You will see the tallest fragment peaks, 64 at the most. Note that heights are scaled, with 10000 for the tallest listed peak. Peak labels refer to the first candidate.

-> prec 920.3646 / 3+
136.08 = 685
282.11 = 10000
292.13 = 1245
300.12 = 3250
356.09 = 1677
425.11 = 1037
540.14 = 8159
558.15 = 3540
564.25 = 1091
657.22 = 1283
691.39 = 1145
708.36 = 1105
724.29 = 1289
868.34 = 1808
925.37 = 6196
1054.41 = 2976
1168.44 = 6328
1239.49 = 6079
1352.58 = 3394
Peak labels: {"imm. Y": 136.08, "DPS-H2O internal": 282.11, "YQ internal": 292.13, "DPS internal": 300.12, "b3": 356.09, "b4-H2O": 425.11, "b5-H2O": 540.14, "b5": 558.15, "y5": 564.25, "b6": 657.22, "y6": 724.29, "y8": 868.34, "y9": 925.37, "y10": 1054.41, "y11": 1168.44, "y12": 1239.49, "y13": 1352.58}
Leading candidate: C[Pyro-carbamidomethyl]DPSDVGEYQC[Carbamidomethyl]IIANEGGSC[Carbamidomethyl]AC[Carbamidomethyl]SAR [35%]

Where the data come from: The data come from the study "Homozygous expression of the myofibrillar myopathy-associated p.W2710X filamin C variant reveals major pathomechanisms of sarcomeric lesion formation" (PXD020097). This one is from Mus musculus. The sample: material: soleus muscle fiber sarcoplasm, laser-microdissected; extract: tryptic digest. Proteins were proteolysed with trypsin. Instrument of acquisition: Q Exactive.